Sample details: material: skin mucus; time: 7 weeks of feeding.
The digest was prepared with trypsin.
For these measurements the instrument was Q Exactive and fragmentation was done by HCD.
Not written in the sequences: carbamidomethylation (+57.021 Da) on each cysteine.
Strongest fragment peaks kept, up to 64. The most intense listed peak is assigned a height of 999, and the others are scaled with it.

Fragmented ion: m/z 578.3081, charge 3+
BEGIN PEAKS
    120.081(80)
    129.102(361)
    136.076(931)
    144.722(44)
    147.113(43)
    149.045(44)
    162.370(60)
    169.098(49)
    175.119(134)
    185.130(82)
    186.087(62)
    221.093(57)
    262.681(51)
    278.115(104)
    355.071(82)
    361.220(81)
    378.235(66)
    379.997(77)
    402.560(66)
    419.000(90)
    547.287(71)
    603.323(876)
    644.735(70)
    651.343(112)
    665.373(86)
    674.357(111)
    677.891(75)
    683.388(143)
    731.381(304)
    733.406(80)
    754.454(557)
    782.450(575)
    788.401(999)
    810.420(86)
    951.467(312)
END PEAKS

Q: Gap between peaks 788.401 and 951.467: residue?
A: Observed 163.066, residue mass 163.063, matched to tyrosine (Y).

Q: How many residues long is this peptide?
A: Residues: 18.

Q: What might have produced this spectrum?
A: IASRAPSVYGGAGGQSVR (confidence 99%)

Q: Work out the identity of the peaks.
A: imm(Y) at 136.076; internal-AP at 169.098; y1 at 175.119; b2 at 185.130; internal-GQ at 186.087; internal-YG at 221.093; internal-YGG at 278.115; y3 at 361.220; y6 at 603.323; b7-H2O at 665.373; y7 at 674.357; b7 at 683.388; y8 at 731.381; a8 at 754.454; b8 at 782.450; y9 at 788.401; y17^2 at 810.420; y10 at 951.467

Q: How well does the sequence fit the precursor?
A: Theoretical m/z = 578.3078, thus error = +0.5 ppm.

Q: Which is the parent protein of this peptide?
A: Keratin, type I cytoskeletal 13 (LOC106564957, A0A1S3L7Q2), residues 28 to 45.